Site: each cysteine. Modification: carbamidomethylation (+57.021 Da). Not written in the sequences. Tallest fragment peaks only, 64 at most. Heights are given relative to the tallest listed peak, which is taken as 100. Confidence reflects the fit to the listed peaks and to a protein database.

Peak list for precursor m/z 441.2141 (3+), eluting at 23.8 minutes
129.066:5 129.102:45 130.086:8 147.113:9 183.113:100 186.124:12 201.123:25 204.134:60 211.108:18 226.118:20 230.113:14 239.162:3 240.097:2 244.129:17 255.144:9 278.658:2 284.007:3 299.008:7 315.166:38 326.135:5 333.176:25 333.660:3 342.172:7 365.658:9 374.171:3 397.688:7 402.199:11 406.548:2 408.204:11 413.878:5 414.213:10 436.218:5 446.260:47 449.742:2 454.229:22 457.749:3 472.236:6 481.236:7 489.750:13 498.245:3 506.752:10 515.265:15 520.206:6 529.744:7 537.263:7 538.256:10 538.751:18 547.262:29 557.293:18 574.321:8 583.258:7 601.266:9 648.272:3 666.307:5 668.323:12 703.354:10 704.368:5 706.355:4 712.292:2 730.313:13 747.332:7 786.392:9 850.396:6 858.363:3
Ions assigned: 147.11 is y1 +K | 204.13 is y2 +G | 333.18 is y3 +E | 446.26 is y4 +L | 574.32 is y5 +Q | 703.35 is y6 +E | 850.40 is y7 +M(ox) | 489.75 is y8^2+ +K | 547.26 is y9^2+ +D | 472.24 is b4 | 129.10 is y1-H2O | 130.09 is y1-NH3 | 186.12 is y2-H2O | 315.17 is y3-H2O | 557.29 is y5-NH3 | 278.66 is y5-H2O^2+ | 457.75 is y8-CH4SO^2+ | 481.24 is y8-NH3^2+ | 515.27 is y9-CH4SO^2+ | 538.26 is y9-H2O^2+ | 538.75 is y9-NH3^2+ | 211.11 is b2-H2O | 326.14 is b3-H2O | 454.23 is b4-H2O | 601.27 is b5-H2O | 730.31 is b6-H2O | 365.66 is b6-H2O^2+ | 858.36 is b7-H2O | 201.12 is a2 | 244.13 is int. DK | 520.21 is int. DKM(ox)E
Likeliest peptide: EVDKM(ox)EQLEGK
Match confidence: near certain
Chemical formula: C54H92N14O22S; Calculated mass: 1320.6231 Da; Share of listed intensity explained: 62%; Bond coverage: 9 of 10; Protein: Pleckstrin homology domain-containing family G member 5 (PLEKHG5, O94827); Taxon: Homo sapiens; Precursor neutral mass: 1320.620 Da

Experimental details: Material from Homo sapiens was analysed. Protease for the digest: trypsin. Fragment ions were generated by HCD.